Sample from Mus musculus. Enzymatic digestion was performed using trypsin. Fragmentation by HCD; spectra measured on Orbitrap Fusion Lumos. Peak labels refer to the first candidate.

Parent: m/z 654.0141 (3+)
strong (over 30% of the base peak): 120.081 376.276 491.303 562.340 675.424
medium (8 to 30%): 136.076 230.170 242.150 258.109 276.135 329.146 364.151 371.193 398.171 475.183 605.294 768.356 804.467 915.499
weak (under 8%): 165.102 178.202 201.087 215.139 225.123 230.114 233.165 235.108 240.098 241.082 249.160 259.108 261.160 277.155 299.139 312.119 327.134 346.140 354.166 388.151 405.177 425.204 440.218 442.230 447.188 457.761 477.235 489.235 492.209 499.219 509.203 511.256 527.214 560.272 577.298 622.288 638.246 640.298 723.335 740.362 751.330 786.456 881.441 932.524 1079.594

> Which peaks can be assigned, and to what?
120.081 imm. F, 136.076 imm. Y, 201.087 internal-EA, 225.123 b_2-17, 230.114 internal-QE-28, 230.170 tag ion, 233.165 internal-IF-28, 235.108 internal-AY, 240.098 internal-QE-18, 242.150 b_2, 249.160 internal-YI-28, 258.109 internal-QE, 261.160 internal-IF, 276.135 internal-FQ, 277.155 internal-YI, 299.139 internal-YY-28, 327.134 internal-YY, 329.146 internal-QEA, 346.140 internal-EAY-18, 354.166 b_3-17, 364.151 internal-EAY, 371.193 b_3, 376.276 y_1, 398.171 internal-AYY, 405.177 internal-FQE, 425.204 b_4-17, 440.218 internal-YYI, 442.230 b_4, 457.761 y_6-18(2+), 491.303 y_2, 492.209 internal-QEAY, 511.256 internal-AYYI, 527.214 internal-EAYY, 562.340 y_3, 577.298 a_5, 605.294 b_5, 675.424 y_4, 740.362 a_6, 751.330 b_6-17, 768.356 b_6, 786.456 y_5-18, 804.467 y_5, 881.441 b_7, 915.499 y_6-17, 932.524 y_6, 1079.594 y_7

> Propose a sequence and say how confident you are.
{"LQEAYYIFQELADK(tmt)": "99%"}

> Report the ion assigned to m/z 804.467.
m/z: 804.467 | Ion: y_5 | Description: the last 5 residues (ELADK), charge 1+